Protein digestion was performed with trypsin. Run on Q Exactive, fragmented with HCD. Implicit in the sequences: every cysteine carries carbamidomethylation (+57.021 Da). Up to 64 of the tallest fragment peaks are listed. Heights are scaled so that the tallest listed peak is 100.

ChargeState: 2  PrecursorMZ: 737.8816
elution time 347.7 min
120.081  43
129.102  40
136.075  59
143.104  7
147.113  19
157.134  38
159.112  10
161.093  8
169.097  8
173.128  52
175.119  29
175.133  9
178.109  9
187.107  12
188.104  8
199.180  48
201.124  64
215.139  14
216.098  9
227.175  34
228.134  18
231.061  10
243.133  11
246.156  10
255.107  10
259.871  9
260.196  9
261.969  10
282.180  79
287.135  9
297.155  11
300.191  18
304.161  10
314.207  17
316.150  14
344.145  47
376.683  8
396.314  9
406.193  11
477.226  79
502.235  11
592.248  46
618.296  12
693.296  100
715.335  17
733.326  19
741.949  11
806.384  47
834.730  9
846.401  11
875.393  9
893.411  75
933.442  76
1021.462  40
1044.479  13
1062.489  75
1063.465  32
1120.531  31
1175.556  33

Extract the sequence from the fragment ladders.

The precursor appears at m/z 737.8816 with charge 2+; its neutral mass is 1473.749 Da.

From the C-terminus, the y series, with water plus one proton (19.018) as its origin:
y1 175.119: +156.101 = R
y2 304.161: +129.042 = E
y4 618.296: +314.135 = a gap that fits Q + W (order open)
y5 733.326: +115.030 = D
y6 846.401: +113.075 = L/I
y7 933.442: +87.041 = S
y8 1062.489: +129.047 = E
y9 1175.556: +113.067 = L/I
How far from the last y ion to MH+? 299.20 = a gap of unknown composition

Stepping through the b ions from the N-terminus, beginning from a proton (1.007):
b2 187.107: +186.100 = a gap that fits S + V (order open)
b3 300.191: +113.084 = L/I

So far the sequence reads {186.100}LLESLD{314.135}ER, with masses in place of the unread parts. L = Leu or Ile.

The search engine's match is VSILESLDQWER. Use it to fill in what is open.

Gap 186.100 -> VS (186.100)
Gap 314.135 -> QW (314.138)
Peptide mass: 1473.746 Da (calculated).

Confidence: 99%
Fragment annotation:
| m/z | ion |
|---|---|
| 159.112 | a2 |
| 169.097 | b2-H2O |
| 175.119 | y1 |
| 187.107 | b2 |
| 282.180 | b3-H2O |
| 287.135 | y2-NH3 |
| 300.191 | b3 |
| 304.161 | y2 |
| 314.207 | int. SIL |
| 316.150 | int. SLD |
| 618.296 | y4 |
| 733.326 | y5 |
| 846.401 | y6 |
| 933.442 | y7 |
| 1044.479 | y8-H2O |
| 1062.489 | y8 |
| 1175.556 | y9 |